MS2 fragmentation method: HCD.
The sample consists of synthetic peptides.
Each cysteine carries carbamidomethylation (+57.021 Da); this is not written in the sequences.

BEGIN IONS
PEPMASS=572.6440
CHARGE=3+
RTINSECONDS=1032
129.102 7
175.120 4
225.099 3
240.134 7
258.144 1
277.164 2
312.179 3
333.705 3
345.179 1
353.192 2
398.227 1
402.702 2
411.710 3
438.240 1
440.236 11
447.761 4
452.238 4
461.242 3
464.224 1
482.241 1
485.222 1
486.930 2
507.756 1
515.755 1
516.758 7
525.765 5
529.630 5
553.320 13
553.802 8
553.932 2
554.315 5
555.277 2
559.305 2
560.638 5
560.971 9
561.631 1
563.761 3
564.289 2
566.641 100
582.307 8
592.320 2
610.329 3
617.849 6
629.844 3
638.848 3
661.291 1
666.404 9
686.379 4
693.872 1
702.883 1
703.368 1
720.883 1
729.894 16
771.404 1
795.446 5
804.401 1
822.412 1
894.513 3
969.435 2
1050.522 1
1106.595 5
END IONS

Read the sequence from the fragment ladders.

Converting the precursor at m/z 572.6440 (3+) to neutral mass gives 1714.910 Da.

y ions read from the C-terminal end; the starting point is water plus a proton (19.018):
y1 175.120: +156.102 = R
y2 312.179: +137.059 = H
y3 440.236: +128.057 = Q
y4 553.320: +113.084 = L/I
y5 666.404: +113.084 = L/I
y6 795.446: +129.042 = E
y7 894.513: +99.067 = V
y9 1106.595: +212.082 = a gap consistent with D + P
Spacing between the final y ion and MH+: 609.32 = a gap, not read here

We read the b series from the N-terminus, starting from a proton (1.007):
b2 258.144: +257.137 = a gap consistent with E + K, or R + T
b3 345.179: +87.035 = S
b4 482.241: +137.062 = H
b5 610.329: +128.088 = K
b7 822.412: +212.083 = a gap consistent with D + P
b9 1050.522: +228.110 = a gap consistent with D + L/I, or E + V, or M + P

Reading, N- to C-terminus: (257.137 Da)SHK(212.083 Da)VELLQHR (unresolved stretches are given as masses). Read L as L or I.

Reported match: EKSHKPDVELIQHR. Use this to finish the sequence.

Gap 257.137 -> EK (257.138)
Gap 212.083 -> PD (212.080)
Its calculated mass is 1714.911 Da, and the precursor gives 1714.910.

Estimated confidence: firm, 99%
Identified fragments: y1 at 175.120; int. SH at 225.099; b2-H2O at 240.134; b2 at 258.144; y4²⁺ at 277.164; y2 at 312.179; y5²⁺ at 333.705; b3 at 345.179; int. KSH at 353.192; y6²⁺ at 398.227; b7-H2O²⁺ at 402.702; b7²⁺ at 411.710; y3 at 440.236; y7²⁺ at 447.761; b8-H2O²⁺ at 452.238; b8²⁺ at 461.242; b4-H2O at 464.224; b4 at 482.241; y12³⁺ at 486.930; b9-H2O²⁺ at 516.758; b9²⁺ at 525.765; y13³⁺ at 529.630; y4 at 553.320; y9²⁺ at 553.802; prec-H2O³⁺ at 566.641; b10²⁺ at 582.307; b5-H2O at 592.320; b5 at 610.329; y10²⁺ at 617.849; b11-H2O²⁺ at 629.844; b11²⁺ at 638.848; y5 at 666.404; y11²⁺ at 686.379; b12-H2O²⁺ at 693.872; b12²⁺ at 702.883; y12-H2O²⁺ at 720.883; y12²⁺ at 729.894; b13²⁺ at 771.404; y6 at 795.446; b7-H2O at 804.401; b7 at 822.412; y7 at 894.513; b9 at 1050.522; y9 at 1106.595